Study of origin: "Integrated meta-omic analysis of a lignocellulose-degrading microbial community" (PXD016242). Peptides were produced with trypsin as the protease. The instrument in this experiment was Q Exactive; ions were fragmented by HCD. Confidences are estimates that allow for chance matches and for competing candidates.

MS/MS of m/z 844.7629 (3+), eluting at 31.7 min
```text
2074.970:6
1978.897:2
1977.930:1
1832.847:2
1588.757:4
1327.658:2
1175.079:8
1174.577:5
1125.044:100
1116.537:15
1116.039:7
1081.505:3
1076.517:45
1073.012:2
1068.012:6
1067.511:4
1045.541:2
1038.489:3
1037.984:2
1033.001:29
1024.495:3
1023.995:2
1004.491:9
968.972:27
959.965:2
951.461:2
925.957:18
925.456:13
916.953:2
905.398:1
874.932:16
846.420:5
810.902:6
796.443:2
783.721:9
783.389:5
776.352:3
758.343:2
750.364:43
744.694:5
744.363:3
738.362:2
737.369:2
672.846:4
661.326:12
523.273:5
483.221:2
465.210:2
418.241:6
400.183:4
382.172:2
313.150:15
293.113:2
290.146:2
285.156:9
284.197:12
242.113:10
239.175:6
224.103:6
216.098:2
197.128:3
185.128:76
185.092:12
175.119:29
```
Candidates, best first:
* ALVPSGASTGAFEAVELRDGDK[Carbamidomethyl]ER | 55%
* ALVPSGASTGAFEAVELRDGDKE[Carbamidomethyl]R | 10%
* ALVPSGASTGAFEAVELRDGD[Carbamidomethyl]KER | 10%
* something else | 25%
Ions assigned for the leading candidate: y1 at 175.119; y5 at 661.326; y6 at 776.352; y8 at 1045.541; y8^2+ at 523.273; y9 at 1174.577; y11^2+ at 672.846; y12^2+ at 737.369; y13^2+ at 810.902; y14^2+ at 846.420; y15^2+ at 874.932; y16^2+ at 925.456; y17^2+ at 968.972; y18^2+ at 1004.491; y19^2+ at 1033.001; y20^2+ at 1076.517; y21^2+ at 1125.044; y21^3+ at 750.364; y22^3+ at 783.389; b2 at 185.128; b3 at 284.197; y6-H2O at 758.343; y11-NH3 at 1327.658; y17-H2O^2+ at 959.965; y19-H2O^2+ at 1023.995; y19-NH3^2+ at 1024.495; y20-H2O^2+ at 1067.511; y20-NH3^2+ at 1068.012; y21-H2O^2+ at 1116.039; y21-NH3^2+ at 1116.537; internal PS at 185.092; internal VP at 197.128; internal SGA at 216.098; internal PSG-H2O at 224.103; internal PSG at 242.113; internal PSGA at 313.150; internal PSGAS at 400.183; y22^3+ isotope at 783.721; y16^2+ isotope at 925.957